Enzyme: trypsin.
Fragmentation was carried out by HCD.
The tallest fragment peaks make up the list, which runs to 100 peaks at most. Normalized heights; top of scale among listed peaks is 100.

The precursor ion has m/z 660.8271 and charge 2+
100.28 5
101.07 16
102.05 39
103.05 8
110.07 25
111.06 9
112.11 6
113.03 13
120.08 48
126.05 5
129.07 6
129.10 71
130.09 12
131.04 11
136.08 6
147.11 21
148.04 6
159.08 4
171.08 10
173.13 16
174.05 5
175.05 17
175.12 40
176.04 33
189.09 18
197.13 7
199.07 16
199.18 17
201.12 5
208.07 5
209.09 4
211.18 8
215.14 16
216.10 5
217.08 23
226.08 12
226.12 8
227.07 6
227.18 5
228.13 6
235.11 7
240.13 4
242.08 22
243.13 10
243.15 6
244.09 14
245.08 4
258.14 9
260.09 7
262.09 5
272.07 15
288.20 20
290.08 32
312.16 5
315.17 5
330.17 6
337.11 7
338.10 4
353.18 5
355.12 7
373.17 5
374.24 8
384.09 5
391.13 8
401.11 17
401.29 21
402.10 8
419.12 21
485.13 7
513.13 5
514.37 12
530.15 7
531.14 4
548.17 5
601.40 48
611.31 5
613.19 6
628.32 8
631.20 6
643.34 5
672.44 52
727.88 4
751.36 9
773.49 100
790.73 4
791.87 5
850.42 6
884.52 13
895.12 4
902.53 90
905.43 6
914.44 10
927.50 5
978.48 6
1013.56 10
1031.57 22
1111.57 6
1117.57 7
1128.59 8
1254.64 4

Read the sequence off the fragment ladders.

The uncharged mass of the precursor at m/z 660.8271 (2+) is 1319.640 Da.

From the C-terminus, the y series, with water plus one proton (19.018) as its origin:
y1 175.12: +156.10 = R
y2 288.20: +113.08 = L/I
y3 401.29: +113.09 = L/I
y4 514.37: +113.08 = L/I
y5 601.40: +87.03 = S
y6 672.44: +71.04 = A
y7 773.49: +101.05 = T
y8 902.53: +129.04 = E
y9 1031.57: +129.04 = E
Gap between the last y ion and the whole peptide (MH+): 289.08 = perhaps C(+57.02) + E (order unknown)

Here is the b series, read from the N-terminus and starting from a proton (1.007):
b1 176.04: +175.03 = M(+15.99) with the terminal +27.99
b2 290.08: +114.04 = N
b3 419.12: +129.04 = E
b4 548.17: +129.05 = E

It matches (+27.99)-M(+15.99)NEETASLLLR, which is 1319.639 Da by calculation. The steps do not tell L from I, so the letters chosen there are not shown by the ladders.

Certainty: 90%
Marked peaks: imm(E) = 102.05, a1 = 148.04, internal AS = 159.08, internal SL-CO = 173.13, y1 = 175.12, b1 = 176.04, internal LL-CO = 199.18, internal SL = 201.12, internal NE-CO = 216.10, b2-CH4SO = 226.08, internal LL = 227.18, internal NE = 244.09, a2 = 262.09, b2-H2O = 272.07, y2 = 288.20, b2 = 290.08, b3-CH4SO = 355.12, a3 = 391.13, b3-H2O = 401.11, y3 = 401.29, b3-NH3 = 402.10, b3 = 419.12, y4 = 514.37, b4-H2O = 530.15, b4-NH3 = 531.14, b4 = 548.17, y5 = 601.40, b5-H2O = 631.20, y6 = 672.44, y7 = 773.49, y8-H2O = 884.52, y8 = 902.53, y9-H2O = 1013.56, y9 = 1031.57, y10-NH3 = 1128.59